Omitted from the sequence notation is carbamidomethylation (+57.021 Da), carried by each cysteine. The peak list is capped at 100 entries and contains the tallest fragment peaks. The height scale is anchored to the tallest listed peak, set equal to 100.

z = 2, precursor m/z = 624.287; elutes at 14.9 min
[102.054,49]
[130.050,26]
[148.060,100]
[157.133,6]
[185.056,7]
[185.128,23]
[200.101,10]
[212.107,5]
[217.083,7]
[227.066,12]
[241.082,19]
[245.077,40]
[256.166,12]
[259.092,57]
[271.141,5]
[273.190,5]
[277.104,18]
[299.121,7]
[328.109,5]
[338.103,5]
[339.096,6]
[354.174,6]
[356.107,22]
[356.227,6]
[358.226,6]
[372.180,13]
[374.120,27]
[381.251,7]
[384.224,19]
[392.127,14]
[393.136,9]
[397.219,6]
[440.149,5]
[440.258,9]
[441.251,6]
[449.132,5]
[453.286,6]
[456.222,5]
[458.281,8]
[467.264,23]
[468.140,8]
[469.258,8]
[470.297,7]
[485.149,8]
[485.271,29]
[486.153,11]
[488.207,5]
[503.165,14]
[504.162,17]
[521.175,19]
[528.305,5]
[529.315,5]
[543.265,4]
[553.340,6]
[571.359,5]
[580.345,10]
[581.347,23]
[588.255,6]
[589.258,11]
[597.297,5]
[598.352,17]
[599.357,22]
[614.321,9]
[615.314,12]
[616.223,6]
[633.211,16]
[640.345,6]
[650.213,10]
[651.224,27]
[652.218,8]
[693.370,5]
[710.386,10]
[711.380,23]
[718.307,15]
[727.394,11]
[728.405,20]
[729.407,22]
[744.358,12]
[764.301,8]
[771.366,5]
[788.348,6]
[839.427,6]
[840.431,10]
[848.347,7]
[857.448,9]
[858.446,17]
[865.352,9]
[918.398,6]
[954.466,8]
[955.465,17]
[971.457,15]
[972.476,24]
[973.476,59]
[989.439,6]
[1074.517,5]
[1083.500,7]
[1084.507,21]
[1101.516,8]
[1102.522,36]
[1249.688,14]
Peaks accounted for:
102.05: imm E
130.05: y1-H2O
148.06: y1
157.13: a2
185.13: b2
256.17: b3
259.09: y2-H2O
271.14: internal AAQ
277.10: y2
356.23: a4
374.12: y3-H2O
384.22: b4
392.13: y3
467.26: b5-H2O
485.27: b5
503.17: y4-H2O
521.18: y4
580.35: b6-H2O
598.35: b6
650.21: y5
710.39: b7-NH3
727.39: b7
839.43: b8-NH3
971.46: b9
1083.50: b10-NH3
Possible peptides:
1. IAAQTLEEDEE - confident, 99%
Formula: C51H82N12O24; Theoretical neutral mass: 1246.5565 Da; Cleavages seen: 9 of 10; Observed mass: 1246.559 Da

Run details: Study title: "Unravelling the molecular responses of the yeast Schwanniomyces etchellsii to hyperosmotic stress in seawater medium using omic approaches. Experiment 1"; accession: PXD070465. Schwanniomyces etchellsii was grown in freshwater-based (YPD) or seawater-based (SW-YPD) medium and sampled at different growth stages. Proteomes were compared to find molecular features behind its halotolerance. Protease for the digest: trypsin. Instrument | TripleTOF 6600+.